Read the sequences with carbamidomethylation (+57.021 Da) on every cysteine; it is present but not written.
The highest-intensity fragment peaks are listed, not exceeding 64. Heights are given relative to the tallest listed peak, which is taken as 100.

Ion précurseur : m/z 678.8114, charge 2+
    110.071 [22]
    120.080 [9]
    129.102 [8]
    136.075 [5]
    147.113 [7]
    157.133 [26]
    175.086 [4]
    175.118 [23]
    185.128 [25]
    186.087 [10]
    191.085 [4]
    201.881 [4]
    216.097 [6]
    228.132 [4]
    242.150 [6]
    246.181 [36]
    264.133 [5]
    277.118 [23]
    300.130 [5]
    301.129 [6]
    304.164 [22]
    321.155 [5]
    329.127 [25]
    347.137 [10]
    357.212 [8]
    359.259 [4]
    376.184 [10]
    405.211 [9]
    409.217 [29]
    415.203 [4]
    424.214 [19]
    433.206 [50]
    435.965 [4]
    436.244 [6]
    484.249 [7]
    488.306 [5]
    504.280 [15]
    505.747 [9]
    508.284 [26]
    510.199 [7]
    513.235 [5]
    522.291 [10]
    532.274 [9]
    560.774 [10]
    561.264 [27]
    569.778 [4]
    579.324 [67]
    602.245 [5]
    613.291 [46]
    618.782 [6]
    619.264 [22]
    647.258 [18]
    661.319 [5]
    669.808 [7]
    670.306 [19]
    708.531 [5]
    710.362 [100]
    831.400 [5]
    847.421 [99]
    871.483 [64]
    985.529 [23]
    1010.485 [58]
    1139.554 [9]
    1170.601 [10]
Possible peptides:
#1 MSQYHMAVAYR | secure
Formula: C59H89N17O16S2; Calculated monoisotopic mass: 1355.6115 Da; Explained intensity: 58%; Source protein: 43 kDa receptor-associated protein of the synapse (RAPSN, Q13702); Position in protein: 207-217; Neutral mass: 1355.608 Da; Order not fixed by the main ion series: A9-Y10
Marked peaks:
imm. H 110.071
imm. Y 136.075
y1 175.118
a2 191.085
int. SQ 216.097
int. AVA 242.150
int. YH 301.129
y2-NH3 321.155
b3-H2O 329.127
b3 347.137
int. AVAY 405.211
y3 409.217
y7++ 424.214
y8++ 505.747
y4 508.284
b4 510.199
y9-NH3++ 561.264
y9++ 569.778
y5 579.324
y10++ 613.291
a5 619.264
b5 647.258
parent-H2O++ 669.808
y6 710.362
y7 847.421
y8 1010.485

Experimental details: organism=Homo sapiens. MS/MS fragmentation: HCD.